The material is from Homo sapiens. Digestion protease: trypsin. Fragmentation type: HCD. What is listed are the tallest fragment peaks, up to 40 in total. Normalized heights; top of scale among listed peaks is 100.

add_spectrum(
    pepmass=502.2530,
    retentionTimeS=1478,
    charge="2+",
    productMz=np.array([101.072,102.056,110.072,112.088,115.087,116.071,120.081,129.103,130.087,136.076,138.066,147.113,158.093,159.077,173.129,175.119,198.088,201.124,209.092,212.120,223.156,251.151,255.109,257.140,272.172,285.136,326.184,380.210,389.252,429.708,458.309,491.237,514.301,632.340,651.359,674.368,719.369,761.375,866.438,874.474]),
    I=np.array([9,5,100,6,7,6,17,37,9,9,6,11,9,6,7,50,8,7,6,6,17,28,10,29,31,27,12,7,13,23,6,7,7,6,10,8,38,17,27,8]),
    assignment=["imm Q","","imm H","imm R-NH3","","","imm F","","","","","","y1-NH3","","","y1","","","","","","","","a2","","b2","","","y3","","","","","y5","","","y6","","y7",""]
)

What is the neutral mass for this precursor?
That works out to 1002.491 Da: (m/z − 1.00728) × 2.

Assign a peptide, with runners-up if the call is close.
HFSQDLTR
Est. probability: 99%

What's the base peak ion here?
The identity of the m/z 110.072 peak is imm H: the immonium ion of histidine.